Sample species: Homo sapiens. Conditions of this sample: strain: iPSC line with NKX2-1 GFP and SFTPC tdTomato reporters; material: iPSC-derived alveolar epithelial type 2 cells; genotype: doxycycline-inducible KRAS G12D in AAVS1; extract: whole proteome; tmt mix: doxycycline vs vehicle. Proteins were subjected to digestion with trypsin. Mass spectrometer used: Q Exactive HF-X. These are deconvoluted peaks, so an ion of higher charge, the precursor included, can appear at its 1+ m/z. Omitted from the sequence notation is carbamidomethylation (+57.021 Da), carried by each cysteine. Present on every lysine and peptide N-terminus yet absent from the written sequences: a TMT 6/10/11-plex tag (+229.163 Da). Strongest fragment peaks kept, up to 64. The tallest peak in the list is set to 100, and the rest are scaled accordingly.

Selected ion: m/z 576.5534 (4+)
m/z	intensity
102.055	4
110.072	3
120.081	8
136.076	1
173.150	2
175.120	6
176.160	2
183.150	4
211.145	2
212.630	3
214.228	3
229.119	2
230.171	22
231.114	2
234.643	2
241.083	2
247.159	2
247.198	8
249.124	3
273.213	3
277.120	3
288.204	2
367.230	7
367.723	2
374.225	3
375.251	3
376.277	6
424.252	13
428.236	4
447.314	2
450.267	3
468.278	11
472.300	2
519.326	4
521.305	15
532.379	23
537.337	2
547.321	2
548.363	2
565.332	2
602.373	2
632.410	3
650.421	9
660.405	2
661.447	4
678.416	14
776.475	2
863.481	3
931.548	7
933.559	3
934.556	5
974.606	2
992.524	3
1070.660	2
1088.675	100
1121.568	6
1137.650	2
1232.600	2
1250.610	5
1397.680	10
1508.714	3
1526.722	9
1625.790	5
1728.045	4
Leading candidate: HTPLVEFEEEESDKR
Confidence: 0.99
Molecular formula: C95[13C]8H161N23[15N]2O34; Explained intensity: 42%; Bonds covered: 13 of 14; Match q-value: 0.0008; Species: Homo sapiens; Precursor neutral mass: 2302.184 Da; Residues the ladder does not order: S12-D13
Marked peaks: {"immonium E": 102.055, "immonium H": 110.072, "immonium F": 120.081, "y1": 175.120, "tag ion": 230.171, "b2^2": 234.643, "b1": 367.230, "y4^2": 367.723, "b2-H2O": 450.267, "b2": 468.278, "y2": 532.379, "a3": 537.337, "b3-H2O": 547.321, "b3": 565.332, "a4": 650.421, "b4-H2O": 660.405, "b4": 678.416, "y5": 863.481, "y6": 992.524, "y7": 1121.568, "y8-H2O": 1232.600, "y8": 1250.610, "y9": 1397.680, "y10-H2O": 1508.714, "y10": 1526.722, "y11": 1625.790}